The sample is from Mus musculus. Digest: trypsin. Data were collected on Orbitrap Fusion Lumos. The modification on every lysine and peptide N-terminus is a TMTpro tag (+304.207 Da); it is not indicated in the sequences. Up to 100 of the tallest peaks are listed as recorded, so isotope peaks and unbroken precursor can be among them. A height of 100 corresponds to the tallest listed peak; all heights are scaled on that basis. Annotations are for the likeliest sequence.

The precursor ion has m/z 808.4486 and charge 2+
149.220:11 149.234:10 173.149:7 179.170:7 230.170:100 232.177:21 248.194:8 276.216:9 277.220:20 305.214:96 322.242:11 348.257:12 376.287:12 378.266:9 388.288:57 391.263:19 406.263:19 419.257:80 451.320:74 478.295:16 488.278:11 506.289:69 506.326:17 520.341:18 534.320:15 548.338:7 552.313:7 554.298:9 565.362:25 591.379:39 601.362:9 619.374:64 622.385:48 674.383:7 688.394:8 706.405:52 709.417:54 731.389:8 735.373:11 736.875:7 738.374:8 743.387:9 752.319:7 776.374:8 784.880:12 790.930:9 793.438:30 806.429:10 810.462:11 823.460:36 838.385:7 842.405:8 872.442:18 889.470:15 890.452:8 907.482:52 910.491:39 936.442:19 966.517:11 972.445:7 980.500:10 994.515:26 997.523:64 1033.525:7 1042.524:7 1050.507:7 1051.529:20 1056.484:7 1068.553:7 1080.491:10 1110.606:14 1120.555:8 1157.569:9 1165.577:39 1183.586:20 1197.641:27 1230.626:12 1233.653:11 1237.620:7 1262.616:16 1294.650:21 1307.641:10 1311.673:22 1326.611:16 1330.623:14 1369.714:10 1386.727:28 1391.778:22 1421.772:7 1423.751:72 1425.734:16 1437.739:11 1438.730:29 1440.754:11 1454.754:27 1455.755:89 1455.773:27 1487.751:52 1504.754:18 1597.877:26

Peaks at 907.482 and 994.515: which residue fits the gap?
The residue mass of serine (S) is 87.032, which matches the gap of 87.033.

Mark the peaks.
305.214: tag ion, 391.263: a1, 419.257: b1, 451.320: y1, 478.295: a2, 488.278: b2-18, 506.289: b2, 548.338: y2-17, 565.362: y2, 591.379: a3, 601.362: b3-18, 619.374: b3, 622.385: y3, 688.394: b4-18, 706.405: b4, 709.417: y4, 793.438: b5, 806.429: y5-17, 823.460: y5, 889.470: b6-18, 890.452: b6-17, 907.482: b6, 910.491: y6, 966.517: a7, 980.500: y7-17, 994.515: b7, 997.523: y7, 1033.525: b8-18, 1051.529: b8, 1110.606: y8, 1165.577: b9, 1197.641: y9

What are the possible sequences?
NSLSSNSGNK, probability 99%

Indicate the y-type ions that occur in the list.
y1, y2, y3, y4, y5, y6, y7, y8 and y9.

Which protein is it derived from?
Sciellin (Scel, Q9EQG3), residues 525 to 534.

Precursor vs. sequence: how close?
The computed m/z is 808.4484; the error is therefore +0.2 ppm.

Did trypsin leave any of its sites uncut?
None were missed.